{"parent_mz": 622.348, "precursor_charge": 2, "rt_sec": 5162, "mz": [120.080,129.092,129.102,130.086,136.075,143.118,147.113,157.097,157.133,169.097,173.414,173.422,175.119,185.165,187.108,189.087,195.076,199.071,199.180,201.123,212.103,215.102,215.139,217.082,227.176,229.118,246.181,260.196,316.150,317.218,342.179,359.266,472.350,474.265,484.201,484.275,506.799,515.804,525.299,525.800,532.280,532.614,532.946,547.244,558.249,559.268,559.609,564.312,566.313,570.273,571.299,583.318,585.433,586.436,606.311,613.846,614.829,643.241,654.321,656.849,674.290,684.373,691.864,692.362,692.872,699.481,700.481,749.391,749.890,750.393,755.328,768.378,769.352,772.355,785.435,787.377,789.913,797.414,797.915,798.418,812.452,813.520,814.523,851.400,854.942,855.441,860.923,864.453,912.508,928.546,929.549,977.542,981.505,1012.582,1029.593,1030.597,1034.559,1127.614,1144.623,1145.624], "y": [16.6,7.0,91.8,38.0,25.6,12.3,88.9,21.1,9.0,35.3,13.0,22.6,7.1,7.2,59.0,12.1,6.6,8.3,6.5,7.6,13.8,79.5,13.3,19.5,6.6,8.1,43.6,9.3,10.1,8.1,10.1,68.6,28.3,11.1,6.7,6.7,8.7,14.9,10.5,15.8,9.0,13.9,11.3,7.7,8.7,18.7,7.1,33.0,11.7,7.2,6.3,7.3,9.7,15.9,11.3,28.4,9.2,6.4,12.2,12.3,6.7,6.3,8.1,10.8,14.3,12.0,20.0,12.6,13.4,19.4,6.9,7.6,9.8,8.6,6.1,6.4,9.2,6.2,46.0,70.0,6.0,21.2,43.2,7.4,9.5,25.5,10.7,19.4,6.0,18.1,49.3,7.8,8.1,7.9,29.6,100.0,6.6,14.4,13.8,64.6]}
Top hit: VDTDNNLILVK - firm, 99%
Modified residues: none | Molecular formula: C54H94N14O19 | Monoisotopic mass: 1242.6820 Da | Backbone bonds with an ion: 10 of 10 | Measured neutral mass: 1242.681 Da | Residues the ladder does not order: none
Fragment annotation:
129.102: y1-H2O+
130.086: y1-NH3+
147.113: y1+
187.108: a2+
215.102: b2+
246.181: y2+
316.150: b3+
342.179: internal NNL
359.266: y3+
472.350: y4+
585.433: y5+
699.481: y6+
755.328: b7-NH3+
772.355: b7+
813.520: y7+
928.546: y8+
1029.593: y9+
1144.623: y10+

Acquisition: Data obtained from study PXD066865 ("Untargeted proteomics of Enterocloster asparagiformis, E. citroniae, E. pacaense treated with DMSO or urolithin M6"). Sample conditions: material: cell lysate; treatment: vehicle (DMSO); time: 4 h. The protein sample was treated with trypsin for digestion. Instrument of acquisition: Orbitrap Fusion.